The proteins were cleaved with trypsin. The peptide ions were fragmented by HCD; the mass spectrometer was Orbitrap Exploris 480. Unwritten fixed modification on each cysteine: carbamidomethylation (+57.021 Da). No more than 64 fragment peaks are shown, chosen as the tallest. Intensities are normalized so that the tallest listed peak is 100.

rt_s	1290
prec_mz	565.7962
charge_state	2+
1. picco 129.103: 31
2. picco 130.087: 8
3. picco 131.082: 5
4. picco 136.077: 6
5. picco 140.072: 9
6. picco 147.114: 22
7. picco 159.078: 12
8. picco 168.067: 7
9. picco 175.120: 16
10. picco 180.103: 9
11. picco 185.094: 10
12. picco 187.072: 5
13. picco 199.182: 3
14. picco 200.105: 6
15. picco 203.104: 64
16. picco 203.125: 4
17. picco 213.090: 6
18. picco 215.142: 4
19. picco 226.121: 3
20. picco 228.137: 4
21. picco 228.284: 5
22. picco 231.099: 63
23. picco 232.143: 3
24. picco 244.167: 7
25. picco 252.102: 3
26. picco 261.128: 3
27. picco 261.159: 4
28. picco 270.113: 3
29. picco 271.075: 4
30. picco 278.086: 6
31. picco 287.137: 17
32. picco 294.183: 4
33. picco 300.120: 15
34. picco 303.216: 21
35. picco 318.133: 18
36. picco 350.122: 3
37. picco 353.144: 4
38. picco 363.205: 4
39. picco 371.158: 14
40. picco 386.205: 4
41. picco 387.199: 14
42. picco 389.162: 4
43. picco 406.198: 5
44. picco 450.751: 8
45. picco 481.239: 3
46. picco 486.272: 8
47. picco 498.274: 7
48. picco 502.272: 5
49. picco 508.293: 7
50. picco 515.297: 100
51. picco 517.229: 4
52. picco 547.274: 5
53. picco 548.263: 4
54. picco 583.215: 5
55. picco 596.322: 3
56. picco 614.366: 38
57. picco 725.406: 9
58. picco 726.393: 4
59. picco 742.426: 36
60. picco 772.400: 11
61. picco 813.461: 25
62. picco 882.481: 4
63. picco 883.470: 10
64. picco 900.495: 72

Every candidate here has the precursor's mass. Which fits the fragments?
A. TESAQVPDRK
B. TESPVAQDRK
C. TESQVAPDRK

Best fit: A

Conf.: very strong
Ions assigned:
y1-H2O	129.103
y1-NH3	130.087
internal-SA-CO	131.082
y1	147.114
internal-SA	159.078
internal-AQ	200.105
a2	203.104
b2-H2O	213.090
internal-QV	228.137
b2	231.099
internal-SAQ	287.137
b3-H2O	300.120
y2	303.216
b3	318.133
y6-NH3++	363.205
b4-H2O	371.158
internal-SAQV	386.205
y8++	450.751
y4-NH3	498.274
y4	515.297
b5	517.229
y5	614.366
y6-NH3	725.406
y6	742.426
y7	813.461
y8-H2O	882.481
y8-NH3	883.470
y8	900.495